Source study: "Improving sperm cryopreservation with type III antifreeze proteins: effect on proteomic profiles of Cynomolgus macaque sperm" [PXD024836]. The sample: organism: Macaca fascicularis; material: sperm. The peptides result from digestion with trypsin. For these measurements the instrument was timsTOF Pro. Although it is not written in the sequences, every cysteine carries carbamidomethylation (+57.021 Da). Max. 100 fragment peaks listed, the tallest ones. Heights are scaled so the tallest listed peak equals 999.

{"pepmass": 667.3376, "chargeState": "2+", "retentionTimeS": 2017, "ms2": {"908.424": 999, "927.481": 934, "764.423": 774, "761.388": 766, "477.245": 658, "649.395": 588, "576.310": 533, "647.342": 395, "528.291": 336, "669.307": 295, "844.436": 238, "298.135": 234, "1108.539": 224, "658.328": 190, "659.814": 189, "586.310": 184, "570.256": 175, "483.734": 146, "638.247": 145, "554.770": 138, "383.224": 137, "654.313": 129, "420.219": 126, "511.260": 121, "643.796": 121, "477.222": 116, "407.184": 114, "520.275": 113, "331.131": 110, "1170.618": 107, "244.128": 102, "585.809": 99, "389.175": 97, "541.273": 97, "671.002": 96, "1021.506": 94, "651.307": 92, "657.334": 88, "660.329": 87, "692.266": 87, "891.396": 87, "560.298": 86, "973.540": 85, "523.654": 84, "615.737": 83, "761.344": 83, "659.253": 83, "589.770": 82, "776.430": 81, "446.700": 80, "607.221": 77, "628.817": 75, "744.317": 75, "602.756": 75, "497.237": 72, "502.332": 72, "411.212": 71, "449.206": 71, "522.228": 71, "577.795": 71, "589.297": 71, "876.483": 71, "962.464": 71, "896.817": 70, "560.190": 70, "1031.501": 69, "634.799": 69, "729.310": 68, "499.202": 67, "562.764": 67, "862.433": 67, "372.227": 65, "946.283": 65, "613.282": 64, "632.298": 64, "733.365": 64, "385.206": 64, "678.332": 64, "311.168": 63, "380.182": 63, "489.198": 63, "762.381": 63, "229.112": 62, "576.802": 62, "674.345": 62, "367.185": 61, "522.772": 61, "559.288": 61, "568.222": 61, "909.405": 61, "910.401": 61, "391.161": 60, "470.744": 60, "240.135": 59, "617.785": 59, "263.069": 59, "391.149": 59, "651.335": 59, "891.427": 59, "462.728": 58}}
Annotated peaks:
502.33 y4
649.40 y5
764.42 y6
927.48 y7
528.29 y8++
1170.62 y9
585.81 y9++
407.18 b3
570.26 b4
372.23 y3-NH3
576.80 y9-H2O++
389.18 b3-H2O
658.33 precursor-H2O++
Proposed peptides:
- YDKYDFLITR: 99%
Modifications: none | Elemental formula: C63H92N14O18 | Explained intensity: 25% | Backbone bonds with an ion: 6 of 9 | Peptide ends: one end was not made by the enzyme | Stretches of unproven order: L7-R10